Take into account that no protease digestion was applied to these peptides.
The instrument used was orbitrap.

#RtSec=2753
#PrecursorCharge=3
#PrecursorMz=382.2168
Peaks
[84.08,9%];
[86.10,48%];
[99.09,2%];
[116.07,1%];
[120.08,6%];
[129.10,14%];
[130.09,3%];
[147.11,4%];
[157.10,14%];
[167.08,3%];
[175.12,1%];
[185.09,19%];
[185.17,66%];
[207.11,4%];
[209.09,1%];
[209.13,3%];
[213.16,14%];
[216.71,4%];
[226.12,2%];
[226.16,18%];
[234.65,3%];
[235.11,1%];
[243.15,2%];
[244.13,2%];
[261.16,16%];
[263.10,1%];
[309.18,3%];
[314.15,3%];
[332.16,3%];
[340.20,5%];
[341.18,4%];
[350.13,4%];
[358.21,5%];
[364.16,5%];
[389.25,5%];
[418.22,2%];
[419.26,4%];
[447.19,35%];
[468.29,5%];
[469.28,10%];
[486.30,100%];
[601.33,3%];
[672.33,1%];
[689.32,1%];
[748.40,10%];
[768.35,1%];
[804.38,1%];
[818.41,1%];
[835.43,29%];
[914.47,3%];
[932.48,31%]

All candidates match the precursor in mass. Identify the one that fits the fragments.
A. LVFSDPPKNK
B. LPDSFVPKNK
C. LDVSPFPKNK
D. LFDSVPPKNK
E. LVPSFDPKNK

The answer is LVPSFDPKNK, option E. Matches among the b and y ions: 6 for A, 4 for B, 4 for C, 4 for D and 10 for E.

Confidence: 99%
Peaks accounted for: 486.30 = y4, 185.17 = a2, 86.10 = Imm-L/I, 447.19 = internal PSFD, 932.48 = y8, 835.43 = y7, 185.09 = internal PS, 226.16 = internal PK, 261.16 = y2, 129.10 = y1-H2O, 213.16 = b2, 157.10 = internal PS-CO, 748.40 = y6, 469.28 = y4-NH3, 84.08 = Imm-K-NH3, 120.08 = Imm-F, 340.20 = internal PKN, 468.29 = y4-H2O, 389.25 = y3, 341.18 = internal DPK, 350.13 = internal SFD, 207.11 = internal SF-CO, 147.11 = y1, 167.08 = internal PS-H2O, 914.47 = y8-H2O, 601.33 = y5, 130.09 = y1-NH3, 244.13 = y2-NH3, 418.22 = y7++, 243.15 = y2-H2O, 818.41 = y7-NH3, 235.11 = internal SF, 263.10 = internal FD